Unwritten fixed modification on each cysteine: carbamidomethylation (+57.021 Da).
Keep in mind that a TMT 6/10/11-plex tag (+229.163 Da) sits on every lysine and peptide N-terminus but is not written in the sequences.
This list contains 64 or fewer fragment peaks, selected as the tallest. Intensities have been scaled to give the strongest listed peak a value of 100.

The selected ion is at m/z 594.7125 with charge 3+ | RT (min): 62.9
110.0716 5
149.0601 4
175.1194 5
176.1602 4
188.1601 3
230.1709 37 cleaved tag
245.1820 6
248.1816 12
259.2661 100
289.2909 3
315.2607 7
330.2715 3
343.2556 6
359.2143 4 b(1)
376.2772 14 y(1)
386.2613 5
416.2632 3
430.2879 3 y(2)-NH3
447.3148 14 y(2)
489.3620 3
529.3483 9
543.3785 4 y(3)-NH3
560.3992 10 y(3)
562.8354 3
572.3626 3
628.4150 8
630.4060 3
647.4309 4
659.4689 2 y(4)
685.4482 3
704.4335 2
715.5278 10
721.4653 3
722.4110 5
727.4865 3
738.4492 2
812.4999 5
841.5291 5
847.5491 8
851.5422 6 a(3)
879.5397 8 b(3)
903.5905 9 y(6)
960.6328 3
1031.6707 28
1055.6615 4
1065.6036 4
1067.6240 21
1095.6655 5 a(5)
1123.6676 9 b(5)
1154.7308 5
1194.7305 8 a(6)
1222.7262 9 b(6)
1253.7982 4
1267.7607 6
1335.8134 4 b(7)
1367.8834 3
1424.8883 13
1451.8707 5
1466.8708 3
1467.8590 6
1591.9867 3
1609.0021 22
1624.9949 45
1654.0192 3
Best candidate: EYKPFVIAK (high, 90%)
Chemical formula: C78[13C]12H143N14[15N]3O19
Share of listed intensity explained: 26%
Bonds covered: 6 of 8
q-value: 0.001

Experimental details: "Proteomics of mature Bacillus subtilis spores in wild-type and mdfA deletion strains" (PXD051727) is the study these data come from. The sample is from Bacillus subtilis PY79. Conditions of this sample: strain: PY79; material: mature spores; extract: high pH reversed-phase peptide fraction; fraction: 7. Proteins were proteolysed with trypsin. Instrument of acquisition: Orbitrap Fusion.